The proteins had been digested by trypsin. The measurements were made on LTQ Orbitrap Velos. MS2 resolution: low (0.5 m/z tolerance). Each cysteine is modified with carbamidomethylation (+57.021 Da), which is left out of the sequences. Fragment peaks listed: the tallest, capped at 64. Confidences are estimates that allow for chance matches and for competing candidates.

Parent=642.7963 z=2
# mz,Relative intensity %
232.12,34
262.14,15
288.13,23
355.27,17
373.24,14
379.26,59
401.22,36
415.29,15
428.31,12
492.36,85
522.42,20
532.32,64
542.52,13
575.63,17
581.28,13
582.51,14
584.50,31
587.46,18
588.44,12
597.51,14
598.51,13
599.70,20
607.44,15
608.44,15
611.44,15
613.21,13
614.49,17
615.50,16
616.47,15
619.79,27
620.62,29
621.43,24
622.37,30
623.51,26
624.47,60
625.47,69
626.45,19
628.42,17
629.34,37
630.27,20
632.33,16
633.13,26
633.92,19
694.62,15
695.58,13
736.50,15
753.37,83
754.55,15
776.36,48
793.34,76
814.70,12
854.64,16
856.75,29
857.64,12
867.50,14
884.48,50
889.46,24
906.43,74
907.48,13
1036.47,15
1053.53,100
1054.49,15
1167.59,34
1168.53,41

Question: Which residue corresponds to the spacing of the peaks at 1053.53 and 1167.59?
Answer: Between the peaks lies a gap of 114.06, matching asparagine (N), for which the residue mass is 114.04.

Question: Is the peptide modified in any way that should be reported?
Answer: Modifications to report: none.

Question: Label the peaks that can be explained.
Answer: 232.12 y2 | 379.26 y3 | 492.36 y4 | 753.37 y6 | 884.48 y7 | 288.13 b3 | 401.22 b4 | 532.32 b5 | 793.34 b7 | 906.43 b8 | 1053.53 b9 | 1167.59 b10 | 867.50 y7-NH3 | 776.36 b7-NH3 | 889.46 b8-NH3 | 1036.47 b9-NH3 | 373.24 a4 | 754.55 y6 iso1 | 907.48 b8 iso1 | 1054.49 b9 iso1

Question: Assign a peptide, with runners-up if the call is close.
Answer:
- DGDIMNFLFNV | near certain, 99%

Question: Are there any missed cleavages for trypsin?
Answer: Missed sites: 0.

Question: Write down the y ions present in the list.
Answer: y2, y3, y4, y6 and y7.